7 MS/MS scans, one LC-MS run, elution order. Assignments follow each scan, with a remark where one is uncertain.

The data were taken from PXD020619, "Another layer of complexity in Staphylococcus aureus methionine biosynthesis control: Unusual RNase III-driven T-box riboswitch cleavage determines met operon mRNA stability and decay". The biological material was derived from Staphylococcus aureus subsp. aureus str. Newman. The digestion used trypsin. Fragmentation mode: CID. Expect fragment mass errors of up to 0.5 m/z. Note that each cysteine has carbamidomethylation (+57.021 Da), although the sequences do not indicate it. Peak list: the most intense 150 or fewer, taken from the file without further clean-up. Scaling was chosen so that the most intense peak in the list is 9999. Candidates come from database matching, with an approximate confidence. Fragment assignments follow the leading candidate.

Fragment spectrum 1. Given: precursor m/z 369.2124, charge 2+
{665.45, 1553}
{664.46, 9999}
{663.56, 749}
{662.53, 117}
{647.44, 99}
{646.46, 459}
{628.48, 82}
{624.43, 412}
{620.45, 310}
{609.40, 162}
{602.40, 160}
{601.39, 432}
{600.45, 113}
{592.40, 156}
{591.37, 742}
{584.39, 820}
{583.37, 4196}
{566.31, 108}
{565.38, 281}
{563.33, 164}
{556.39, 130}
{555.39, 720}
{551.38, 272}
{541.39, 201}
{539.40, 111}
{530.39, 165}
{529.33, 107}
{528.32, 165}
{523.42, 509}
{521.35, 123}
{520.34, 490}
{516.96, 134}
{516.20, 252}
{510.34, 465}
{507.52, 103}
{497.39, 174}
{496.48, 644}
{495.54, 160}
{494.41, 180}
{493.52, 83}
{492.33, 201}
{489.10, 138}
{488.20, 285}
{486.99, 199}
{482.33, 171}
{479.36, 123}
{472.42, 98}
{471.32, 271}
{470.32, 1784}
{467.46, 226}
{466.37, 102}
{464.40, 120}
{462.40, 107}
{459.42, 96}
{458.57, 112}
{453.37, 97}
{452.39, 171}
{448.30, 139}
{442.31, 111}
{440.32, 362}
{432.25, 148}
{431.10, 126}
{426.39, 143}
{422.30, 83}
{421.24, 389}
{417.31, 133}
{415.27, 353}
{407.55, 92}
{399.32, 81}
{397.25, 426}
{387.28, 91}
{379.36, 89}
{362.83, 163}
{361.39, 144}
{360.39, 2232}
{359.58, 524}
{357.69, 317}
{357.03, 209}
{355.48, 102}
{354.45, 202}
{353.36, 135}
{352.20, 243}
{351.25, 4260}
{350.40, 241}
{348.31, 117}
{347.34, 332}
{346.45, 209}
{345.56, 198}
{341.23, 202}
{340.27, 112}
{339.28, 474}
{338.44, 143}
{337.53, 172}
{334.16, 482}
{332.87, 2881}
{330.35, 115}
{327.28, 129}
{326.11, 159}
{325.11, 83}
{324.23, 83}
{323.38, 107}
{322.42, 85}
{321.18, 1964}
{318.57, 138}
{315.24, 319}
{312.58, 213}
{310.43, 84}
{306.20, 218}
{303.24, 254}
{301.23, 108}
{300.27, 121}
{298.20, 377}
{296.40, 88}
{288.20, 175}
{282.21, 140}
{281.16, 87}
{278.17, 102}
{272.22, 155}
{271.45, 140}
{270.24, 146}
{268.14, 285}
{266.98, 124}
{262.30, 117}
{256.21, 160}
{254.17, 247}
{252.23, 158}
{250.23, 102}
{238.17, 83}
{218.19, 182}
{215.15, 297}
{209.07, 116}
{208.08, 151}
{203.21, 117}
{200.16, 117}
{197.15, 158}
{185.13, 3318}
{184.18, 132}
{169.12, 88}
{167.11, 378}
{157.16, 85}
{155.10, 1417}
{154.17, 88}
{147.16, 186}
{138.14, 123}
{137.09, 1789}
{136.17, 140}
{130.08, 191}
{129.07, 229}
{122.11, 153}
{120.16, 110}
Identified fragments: no ion series assigned
Proposed peptide: unassigned
Precursor neutral mass: 736.410 Da

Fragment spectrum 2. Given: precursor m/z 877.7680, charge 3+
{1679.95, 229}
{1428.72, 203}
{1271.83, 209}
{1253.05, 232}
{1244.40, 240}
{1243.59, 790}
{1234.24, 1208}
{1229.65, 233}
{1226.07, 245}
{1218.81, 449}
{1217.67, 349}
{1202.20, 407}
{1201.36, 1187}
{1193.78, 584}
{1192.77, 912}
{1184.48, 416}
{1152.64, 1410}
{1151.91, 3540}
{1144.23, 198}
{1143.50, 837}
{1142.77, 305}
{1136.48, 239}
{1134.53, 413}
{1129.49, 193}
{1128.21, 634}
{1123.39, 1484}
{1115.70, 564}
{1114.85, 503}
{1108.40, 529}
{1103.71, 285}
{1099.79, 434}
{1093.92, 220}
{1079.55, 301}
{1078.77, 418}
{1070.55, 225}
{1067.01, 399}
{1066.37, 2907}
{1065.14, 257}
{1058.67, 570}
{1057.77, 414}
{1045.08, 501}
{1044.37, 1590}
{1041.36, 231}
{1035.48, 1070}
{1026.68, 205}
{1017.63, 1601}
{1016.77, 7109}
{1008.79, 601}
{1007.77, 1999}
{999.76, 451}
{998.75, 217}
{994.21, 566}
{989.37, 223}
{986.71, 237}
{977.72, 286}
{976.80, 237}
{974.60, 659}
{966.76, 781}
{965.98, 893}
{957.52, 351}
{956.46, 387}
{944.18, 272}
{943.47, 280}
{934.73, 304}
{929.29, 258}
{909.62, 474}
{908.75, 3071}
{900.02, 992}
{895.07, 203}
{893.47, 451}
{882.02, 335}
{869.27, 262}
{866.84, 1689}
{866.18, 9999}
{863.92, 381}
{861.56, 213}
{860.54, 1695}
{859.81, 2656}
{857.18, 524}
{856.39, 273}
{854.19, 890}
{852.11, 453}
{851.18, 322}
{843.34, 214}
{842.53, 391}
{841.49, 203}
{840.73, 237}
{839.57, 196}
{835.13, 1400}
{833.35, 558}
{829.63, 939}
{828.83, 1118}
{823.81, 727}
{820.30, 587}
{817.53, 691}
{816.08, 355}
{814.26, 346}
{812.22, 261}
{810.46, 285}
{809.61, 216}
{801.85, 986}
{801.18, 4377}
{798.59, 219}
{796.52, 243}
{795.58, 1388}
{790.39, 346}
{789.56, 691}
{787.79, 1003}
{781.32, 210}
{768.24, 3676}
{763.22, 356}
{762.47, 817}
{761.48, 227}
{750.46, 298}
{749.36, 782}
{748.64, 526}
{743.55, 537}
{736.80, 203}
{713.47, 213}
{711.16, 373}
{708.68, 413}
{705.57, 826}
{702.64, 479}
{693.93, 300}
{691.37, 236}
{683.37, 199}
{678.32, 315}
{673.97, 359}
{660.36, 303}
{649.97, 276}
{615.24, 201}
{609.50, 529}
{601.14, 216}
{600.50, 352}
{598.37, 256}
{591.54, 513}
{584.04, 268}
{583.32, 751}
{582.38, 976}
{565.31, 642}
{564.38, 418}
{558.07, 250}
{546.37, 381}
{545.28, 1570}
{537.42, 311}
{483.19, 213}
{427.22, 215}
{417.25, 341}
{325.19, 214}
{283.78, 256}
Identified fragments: no ion series assigned
Proposed peptide: unassigned
Precursor neutral mass: 2630.282 Da

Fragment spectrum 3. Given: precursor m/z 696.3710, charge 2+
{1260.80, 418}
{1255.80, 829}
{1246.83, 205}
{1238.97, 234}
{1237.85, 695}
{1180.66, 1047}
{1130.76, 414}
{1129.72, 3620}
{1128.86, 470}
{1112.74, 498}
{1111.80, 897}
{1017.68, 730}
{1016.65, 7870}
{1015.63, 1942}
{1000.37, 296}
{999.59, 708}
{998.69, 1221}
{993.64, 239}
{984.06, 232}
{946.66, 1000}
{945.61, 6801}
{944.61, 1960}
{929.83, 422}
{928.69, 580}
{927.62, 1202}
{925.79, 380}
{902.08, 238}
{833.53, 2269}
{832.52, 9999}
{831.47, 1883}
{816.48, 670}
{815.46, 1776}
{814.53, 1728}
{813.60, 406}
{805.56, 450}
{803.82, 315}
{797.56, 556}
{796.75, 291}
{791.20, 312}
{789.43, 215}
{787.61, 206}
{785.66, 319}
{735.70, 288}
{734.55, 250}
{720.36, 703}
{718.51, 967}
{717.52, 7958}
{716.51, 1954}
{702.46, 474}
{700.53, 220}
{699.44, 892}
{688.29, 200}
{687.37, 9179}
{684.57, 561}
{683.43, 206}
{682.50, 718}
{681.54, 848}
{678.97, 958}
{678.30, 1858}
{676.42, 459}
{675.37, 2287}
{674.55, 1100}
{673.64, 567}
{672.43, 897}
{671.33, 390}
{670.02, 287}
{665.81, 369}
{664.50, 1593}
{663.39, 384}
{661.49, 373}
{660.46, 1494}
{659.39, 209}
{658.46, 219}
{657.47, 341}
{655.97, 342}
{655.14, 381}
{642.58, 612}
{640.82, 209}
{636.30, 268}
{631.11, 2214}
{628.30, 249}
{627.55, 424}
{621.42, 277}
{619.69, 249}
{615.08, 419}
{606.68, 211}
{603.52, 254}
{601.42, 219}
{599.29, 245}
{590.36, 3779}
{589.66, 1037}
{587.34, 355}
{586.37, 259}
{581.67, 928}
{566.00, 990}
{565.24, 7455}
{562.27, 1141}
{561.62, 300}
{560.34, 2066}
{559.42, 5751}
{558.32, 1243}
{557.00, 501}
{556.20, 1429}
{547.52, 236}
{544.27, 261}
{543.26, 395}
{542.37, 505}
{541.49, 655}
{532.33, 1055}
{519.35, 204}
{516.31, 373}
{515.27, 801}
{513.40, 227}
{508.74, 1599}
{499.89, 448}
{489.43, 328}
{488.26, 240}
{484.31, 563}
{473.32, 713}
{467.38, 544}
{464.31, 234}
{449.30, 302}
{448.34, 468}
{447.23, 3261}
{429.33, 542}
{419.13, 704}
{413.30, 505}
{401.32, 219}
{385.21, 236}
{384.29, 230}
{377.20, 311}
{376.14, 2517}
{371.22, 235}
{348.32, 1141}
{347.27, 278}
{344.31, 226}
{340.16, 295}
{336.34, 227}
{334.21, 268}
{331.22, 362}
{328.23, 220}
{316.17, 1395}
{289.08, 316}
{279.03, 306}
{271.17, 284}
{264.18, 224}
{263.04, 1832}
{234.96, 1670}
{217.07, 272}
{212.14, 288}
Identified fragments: no ion series assigned
Proposed peptide: no reliable match
Precursor neutral mass: 1390.727 Da

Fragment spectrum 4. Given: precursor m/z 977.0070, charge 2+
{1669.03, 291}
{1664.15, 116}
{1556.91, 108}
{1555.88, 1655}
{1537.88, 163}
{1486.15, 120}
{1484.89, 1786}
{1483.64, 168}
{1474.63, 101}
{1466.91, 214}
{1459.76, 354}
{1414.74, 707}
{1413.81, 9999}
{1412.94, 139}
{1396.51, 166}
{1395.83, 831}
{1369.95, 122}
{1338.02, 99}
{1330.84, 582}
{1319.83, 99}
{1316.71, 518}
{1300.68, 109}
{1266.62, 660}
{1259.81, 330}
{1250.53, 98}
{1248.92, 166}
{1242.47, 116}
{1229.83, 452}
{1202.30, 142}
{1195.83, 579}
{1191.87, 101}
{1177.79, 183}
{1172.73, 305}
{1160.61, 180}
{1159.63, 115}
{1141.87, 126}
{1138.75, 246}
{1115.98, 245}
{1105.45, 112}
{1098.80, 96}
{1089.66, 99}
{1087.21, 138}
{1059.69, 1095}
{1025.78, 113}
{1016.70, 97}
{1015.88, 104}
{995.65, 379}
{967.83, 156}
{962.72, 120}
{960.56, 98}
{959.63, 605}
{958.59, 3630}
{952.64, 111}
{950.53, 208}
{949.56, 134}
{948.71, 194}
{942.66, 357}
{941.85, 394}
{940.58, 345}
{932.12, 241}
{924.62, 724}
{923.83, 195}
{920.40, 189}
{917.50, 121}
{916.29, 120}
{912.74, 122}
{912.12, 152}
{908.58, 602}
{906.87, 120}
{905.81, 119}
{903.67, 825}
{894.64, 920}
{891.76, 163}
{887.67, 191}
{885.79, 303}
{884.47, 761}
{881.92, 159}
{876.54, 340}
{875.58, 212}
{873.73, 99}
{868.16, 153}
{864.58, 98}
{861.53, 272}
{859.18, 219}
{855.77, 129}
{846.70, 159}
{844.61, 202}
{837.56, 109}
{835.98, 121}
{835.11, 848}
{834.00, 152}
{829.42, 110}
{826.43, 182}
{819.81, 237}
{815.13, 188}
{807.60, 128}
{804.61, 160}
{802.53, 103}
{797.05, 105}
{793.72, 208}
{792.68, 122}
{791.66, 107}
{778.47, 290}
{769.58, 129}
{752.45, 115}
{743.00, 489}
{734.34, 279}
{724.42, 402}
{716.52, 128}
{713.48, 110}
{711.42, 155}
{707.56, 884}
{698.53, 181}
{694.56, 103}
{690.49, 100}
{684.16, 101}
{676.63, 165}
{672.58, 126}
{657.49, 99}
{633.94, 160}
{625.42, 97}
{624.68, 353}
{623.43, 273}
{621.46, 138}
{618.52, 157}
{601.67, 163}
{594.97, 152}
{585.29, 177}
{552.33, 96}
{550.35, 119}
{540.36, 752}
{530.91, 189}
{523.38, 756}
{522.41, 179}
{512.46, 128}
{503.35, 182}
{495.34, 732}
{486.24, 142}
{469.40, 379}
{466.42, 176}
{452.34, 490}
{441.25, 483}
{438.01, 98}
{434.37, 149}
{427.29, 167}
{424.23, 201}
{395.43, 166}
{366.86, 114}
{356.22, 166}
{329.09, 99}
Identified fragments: no ion series assigned
Proposed peptide: unidentified
Precursor neutral mass: 1951.999 Da

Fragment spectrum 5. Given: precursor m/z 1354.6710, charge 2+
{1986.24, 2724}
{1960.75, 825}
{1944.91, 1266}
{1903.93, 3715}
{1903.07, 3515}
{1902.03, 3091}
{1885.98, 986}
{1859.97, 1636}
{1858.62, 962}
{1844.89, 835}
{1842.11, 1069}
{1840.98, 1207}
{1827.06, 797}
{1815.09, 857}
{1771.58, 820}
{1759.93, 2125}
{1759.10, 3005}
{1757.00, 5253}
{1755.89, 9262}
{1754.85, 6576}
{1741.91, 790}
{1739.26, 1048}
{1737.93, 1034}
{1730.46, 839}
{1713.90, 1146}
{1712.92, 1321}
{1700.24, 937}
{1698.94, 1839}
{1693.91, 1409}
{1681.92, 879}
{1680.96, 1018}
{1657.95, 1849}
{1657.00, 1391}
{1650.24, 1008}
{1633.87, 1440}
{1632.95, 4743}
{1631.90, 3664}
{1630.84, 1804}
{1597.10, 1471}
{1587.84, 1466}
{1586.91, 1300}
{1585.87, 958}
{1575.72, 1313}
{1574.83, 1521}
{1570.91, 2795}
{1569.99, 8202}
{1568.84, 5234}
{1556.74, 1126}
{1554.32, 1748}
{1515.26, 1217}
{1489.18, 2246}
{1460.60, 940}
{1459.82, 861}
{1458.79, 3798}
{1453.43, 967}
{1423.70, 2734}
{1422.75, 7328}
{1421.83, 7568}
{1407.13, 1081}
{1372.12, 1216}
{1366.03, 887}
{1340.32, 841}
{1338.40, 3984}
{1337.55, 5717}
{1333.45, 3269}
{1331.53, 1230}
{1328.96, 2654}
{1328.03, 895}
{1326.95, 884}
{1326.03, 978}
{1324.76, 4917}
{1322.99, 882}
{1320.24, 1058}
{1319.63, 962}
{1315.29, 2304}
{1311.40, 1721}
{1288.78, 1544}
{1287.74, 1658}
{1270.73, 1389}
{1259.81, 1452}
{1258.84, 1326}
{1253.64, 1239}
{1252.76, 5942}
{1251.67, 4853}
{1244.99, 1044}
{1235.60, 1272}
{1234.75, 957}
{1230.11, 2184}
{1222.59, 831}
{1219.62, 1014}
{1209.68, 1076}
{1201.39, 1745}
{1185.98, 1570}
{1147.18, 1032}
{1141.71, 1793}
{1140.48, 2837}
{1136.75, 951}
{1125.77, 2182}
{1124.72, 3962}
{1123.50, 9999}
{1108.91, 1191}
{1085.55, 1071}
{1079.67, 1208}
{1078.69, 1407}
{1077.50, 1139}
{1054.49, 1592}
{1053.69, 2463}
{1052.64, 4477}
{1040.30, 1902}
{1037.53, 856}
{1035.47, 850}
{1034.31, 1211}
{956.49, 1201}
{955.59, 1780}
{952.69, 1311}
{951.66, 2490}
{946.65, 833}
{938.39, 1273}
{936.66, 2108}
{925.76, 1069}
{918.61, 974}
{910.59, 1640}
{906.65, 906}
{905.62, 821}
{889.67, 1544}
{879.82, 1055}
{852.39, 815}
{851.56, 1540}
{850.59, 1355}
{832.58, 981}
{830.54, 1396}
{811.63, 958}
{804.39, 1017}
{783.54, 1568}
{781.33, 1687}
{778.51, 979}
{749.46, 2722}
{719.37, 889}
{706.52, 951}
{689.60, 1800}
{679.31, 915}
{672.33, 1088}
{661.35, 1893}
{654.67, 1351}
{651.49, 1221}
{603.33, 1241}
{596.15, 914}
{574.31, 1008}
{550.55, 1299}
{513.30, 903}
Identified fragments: 1123.50 is y10, 1421.83 is y13, 1422.75 is y13 isotope, 1754.85 is y16, 1568.84 is y14, 1251.67 is y11, 1052.64 is y9, 1903.07 is y17 isotope, 1902.03 is y17, 1140.48 is b11, 749.46 is y6, 951.66 is y8 or y17 2+, 1053.69 is y9 isotope, 1311.40 is y24 2+, 1287.74 is b12, 1288.78 is b12 isotope, 850.59 is y7, 1840.98 is b18-H2O, 1842.11 is b18-H2O isotope, 1585.87 is b15, 706.52 is b7
Proposed peptide: SKGGNYVTFGEFGLQATTTSWITSR (near certain)
Precursor neutral mass: 2707.327 Da
Order taken from the database: K2-V7, G10-E11, G13-L14, S20-R25

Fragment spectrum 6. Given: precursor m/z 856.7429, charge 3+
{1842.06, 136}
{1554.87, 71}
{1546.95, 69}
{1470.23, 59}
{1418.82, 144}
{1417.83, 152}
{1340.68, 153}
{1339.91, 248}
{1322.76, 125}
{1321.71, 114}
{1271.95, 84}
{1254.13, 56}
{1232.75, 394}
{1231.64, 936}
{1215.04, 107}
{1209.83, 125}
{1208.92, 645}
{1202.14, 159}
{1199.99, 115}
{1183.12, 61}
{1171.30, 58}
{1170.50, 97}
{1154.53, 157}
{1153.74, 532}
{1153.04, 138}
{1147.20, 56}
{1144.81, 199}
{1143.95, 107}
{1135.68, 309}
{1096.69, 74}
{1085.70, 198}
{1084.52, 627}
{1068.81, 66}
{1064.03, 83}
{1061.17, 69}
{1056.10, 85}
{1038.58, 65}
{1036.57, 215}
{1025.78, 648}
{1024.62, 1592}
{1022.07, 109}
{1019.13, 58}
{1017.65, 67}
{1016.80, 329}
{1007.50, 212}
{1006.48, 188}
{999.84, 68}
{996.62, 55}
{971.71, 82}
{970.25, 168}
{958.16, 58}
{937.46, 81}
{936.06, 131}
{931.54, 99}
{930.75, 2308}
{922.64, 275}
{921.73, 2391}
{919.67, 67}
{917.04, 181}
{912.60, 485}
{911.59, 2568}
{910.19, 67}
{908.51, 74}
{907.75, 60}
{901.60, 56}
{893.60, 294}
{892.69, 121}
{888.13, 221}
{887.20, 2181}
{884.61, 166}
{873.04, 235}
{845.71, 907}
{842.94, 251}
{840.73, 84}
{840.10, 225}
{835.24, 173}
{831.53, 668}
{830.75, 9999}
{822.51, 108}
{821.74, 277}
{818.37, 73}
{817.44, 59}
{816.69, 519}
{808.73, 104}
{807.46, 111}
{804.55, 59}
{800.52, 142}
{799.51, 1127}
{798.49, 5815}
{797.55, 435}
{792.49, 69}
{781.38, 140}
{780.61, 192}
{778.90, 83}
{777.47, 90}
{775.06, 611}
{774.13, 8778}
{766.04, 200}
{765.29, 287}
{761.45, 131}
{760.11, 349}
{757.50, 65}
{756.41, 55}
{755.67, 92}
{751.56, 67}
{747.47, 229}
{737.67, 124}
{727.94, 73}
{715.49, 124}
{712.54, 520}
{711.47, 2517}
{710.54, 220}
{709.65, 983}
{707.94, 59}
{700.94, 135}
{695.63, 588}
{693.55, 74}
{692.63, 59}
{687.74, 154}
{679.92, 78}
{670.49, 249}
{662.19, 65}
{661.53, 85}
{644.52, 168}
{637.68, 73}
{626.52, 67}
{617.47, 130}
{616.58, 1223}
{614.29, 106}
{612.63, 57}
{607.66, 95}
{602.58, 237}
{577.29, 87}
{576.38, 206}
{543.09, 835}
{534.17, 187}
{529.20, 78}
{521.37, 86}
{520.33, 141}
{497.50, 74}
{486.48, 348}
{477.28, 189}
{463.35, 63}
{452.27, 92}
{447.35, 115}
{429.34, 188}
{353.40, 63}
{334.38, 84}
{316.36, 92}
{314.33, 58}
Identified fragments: no ion series assigned
Proposed peptide: no reliable match
Precursor neutral mass: 2567.207 Da

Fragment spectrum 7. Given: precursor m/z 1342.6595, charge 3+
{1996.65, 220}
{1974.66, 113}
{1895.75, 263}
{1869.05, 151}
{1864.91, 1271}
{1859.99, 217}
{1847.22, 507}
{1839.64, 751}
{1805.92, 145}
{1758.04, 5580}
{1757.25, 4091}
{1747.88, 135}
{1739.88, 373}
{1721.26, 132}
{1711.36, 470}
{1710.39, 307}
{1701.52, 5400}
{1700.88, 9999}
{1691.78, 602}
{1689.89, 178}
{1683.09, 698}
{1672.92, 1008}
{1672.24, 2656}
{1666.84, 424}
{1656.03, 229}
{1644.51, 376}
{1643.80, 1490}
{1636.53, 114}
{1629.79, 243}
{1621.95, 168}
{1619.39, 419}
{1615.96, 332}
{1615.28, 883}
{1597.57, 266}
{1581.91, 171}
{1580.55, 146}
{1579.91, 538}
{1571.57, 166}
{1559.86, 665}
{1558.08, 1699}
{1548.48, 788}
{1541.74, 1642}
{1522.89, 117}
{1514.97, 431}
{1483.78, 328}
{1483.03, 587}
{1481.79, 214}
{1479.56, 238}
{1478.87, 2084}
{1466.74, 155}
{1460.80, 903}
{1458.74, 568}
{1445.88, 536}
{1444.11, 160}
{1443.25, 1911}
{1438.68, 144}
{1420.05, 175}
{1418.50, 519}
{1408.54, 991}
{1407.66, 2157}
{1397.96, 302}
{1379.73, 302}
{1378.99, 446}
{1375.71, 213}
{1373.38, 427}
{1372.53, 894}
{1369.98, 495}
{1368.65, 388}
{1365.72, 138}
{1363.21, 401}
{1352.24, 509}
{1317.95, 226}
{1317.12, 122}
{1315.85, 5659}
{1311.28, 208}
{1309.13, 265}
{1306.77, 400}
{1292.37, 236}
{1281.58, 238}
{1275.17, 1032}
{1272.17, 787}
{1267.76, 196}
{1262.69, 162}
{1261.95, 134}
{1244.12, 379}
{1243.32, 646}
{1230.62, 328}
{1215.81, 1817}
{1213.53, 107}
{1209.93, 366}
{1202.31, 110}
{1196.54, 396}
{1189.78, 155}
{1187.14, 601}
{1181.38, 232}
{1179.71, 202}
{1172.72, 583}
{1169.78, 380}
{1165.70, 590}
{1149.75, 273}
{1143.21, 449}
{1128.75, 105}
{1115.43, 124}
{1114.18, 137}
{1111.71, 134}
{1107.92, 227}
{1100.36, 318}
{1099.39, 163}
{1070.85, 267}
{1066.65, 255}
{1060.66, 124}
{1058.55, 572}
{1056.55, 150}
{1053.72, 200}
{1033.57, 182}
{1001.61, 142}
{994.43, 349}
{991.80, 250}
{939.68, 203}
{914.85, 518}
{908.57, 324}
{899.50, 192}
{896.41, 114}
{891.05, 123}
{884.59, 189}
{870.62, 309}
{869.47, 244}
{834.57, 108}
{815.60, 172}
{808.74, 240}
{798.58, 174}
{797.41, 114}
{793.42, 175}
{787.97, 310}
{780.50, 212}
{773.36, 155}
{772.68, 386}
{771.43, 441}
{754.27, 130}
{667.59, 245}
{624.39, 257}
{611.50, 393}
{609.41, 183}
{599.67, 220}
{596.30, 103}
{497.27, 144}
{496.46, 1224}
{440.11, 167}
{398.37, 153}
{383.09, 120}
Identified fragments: no ion series assigned
Proposed peptide: no peptide assigned
Precursor neutral mass: 4024.957 Da